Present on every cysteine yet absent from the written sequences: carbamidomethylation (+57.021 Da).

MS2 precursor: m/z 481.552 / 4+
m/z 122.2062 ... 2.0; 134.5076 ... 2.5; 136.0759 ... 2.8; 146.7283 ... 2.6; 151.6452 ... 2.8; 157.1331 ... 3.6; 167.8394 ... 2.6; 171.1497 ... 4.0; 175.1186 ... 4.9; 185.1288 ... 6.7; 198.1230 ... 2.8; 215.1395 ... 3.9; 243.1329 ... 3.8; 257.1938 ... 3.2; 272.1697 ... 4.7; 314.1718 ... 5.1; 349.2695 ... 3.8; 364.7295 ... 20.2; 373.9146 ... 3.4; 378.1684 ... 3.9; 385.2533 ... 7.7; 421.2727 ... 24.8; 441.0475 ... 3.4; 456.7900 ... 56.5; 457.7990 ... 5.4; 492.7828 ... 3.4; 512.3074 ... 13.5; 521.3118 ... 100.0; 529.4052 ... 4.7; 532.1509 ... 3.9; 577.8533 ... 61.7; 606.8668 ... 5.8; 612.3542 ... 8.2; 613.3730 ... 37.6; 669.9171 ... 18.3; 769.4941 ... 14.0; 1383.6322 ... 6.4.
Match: KKNLTLALEALVQLRGR
Conf.: 99%
Alternative assignments: none found
Elemental formula: C85H155N27O23 | Calculated mass: 1922.1789 Da
What each peak is: 521.31 -> y9^2, 577.85 -> y10^2, 456.79 -> y8^2, 613.37 -> y11^2, 421.27 -> y7^2, 364.73 -> y6^2, 669.92 -> y12^2, 769.49 -> b7, 512.31 -> y9-H2O^2, 612.35 -> y5-NH3, 385.25 -> b7^2, 185.13 -> internal LA, 314.17 -> internal ALE, 175.12 -> y1, 215.14 -> internal LT, 243.13 -> internal LE, 157.13 -> internal LA-CO, 257.19 -> b2

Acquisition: The sample was prepared from Homo sapiens. Protein digestion was performed with trypsin. Fragmentation was carried out by HCD.